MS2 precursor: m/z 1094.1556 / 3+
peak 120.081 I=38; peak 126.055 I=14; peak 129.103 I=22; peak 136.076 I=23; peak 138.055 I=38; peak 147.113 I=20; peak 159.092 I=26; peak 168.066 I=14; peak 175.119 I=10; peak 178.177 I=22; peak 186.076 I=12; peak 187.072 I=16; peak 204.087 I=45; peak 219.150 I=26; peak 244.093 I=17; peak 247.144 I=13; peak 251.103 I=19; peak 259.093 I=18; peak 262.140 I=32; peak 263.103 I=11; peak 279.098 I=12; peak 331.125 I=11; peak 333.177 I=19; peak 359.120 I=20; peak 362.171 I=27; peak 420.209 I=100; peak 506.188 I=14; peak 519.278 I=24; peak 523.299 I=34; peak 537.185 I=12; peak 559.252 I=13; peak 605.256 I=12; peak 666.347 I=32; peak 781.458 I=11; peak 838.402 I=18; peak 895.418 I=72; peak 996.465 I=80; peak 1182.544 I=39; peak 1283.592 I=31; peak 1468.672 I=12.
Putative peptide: VFDAGDYSLLC[+57.0215]SGPSENGQTWTGGDFVSADK (very high, 99%)
Monoisotopic mass: 3279.4303 Da
Mass error: +4.5 ppm
Bond coverage: 15 of 30
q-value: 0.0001
Observed mass: 3279.445 Da
Order taken from the database: V1-F2, A4-D6, Y7-N17, G18-Q19, G24-D25
Explained peaks:
* 147.113 = y_1+
* 262.140 = y_2+
* 333.177 = y_3+
* 420.209 = y_4+
* 519.278 = y_5+
* 666.347 = y_6+
* 838.402 = y_8+
* 895.418 = y_9+
* 996.465 = y_10+
* 1182.544 = y_11+
* 1283.592 = y_12+
* 1468.672 = y_14+
* 247.144 = b_2+
* 362.171 = b_3+
* 605.256 = b_6+
* 129.103 = y_1-H2O+
* 219.150 = a_2+
* 187.072 = internal DA
* 244.093 = internal EN
* 251.103 = internal YS
* 263.103 = internal FD
* 279.098 = internal DY
* 331.125 = internal SEN
* 359.120 = internal DAGD
* 120.081 = imm F
* 136.076 = imm Y
* 159.092 = imm W

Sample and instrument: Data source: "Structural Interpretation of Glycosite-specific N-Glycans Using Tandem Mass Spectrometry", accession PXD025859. Experimental condition: organism: Mus musculus; material: brain; treatment: hexosaminidase. Proteins were subjected to digestion with trypsin. Setup: Orbitrap Fusion Lumos, HCD.